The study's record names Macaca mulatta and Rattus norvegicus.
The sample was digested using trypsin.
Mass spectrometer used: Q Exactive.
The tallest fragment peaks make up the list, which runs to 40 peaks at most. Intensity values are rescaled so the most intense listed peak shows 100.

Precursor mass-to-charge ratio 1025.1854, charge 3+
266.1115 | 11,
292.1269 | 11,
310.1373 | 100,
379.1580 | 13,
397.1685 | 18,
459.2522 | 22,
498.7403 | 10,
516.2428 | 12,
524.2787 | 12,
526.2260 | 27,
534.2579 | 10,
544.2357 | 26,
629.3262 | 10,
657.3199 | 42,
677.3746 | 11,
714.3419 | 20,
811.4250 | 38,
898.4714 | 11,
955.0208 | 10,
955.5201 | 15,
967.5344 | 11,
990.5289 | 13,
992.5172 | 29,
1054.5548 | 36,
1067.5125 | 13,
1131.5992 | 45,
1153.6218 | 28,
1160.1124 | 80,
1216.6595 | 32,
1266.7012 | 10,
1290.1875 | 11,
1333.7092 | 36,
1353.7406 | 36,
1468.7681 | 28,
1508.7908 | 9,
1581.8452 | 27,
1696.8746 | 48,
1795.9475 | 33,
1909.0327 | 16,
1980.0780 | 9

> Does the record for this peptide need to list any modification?
Yes. Modification(s): phosphorylation on T1.

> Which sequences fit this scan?
T[Phospho]PESFLGPNAALVDLDSLVSRPGPTPSGAK
Chance of being right: 85%
Not ruled out: another sequence or form, probability 15%

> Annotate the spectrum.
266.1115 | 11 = unassigned,
292.1269 | 11 = unassigned,
310.1373 | 100 = b3-98,
379.1580 | 13 = unassigned,
397.1685 | 18 = b4-98,
459.2522 | 22 = y5,
498.7403 | 10 = unassigned,
516.2428 | 12 = unassigned,
524.2787 | 12 = unassigned,
526.2260 | 27 = unassigned,
534.2579 | 10 = unassigned,
544.2357 | 26 = b5-98,
629.3262 | 10 = unassigned,
657.3199 | 42 = b6-98,
677.3746 | 11 = y14^2,
714.3419 | 20 = b7-98,
811.4250 | 38 = y9,
898.4714 | 11 = y18^2,
955.0208 | 10 = y19^2,
955.5201 | 15 = y19^2 M+1,
967.5344 | 11 = y10,
990.5289 | 13 = y20^2,
992.5172 | 29 = prec-98^3,
1054.5548 | 36 = y11,
1067.5125 | 13 = b11-98,
1131.5992 | 45 = y23^2,
1153.6218 | 28 = y12,
1160.1124 | 80 = y24^2,
1216.6595 | 32 = y25^2,
1266.7012 | 10 = y13,
1290.1875 | 11 = y26^2,
1333.7092 | 36 = y27^2,
1353.7406 | 36 = y14,
1468.7681 | 28 = y15,
1508.7908 | 9 = unassigned,
1581.8452 | 27 = y16,
1696.8746 | 48 = y17,
1795.9475 | 33 = y18,
1909.0327 | 16 = y19,
1980.0780 | 9 = y20

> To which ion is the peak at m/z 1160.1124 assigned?
The annotation at m/z 1160.1124 is y24^2, which stands for the last 24 residues (GPNAALVDLDSLVSRPGPTPSGAK), charge 2+.

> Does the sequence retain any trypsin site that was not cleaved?
No missed sites.

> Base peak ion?
What appears at m/z 310.1373 is b3-98, namely the first 3 residues (TPE), charge 1+ after loss of phosphoric acid.

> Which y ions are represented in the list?
y5, y9, y10, y11, y12, y13, y14, y15, y16, y17, y18, y19, y20, y23, y24, y25, y26 and y27.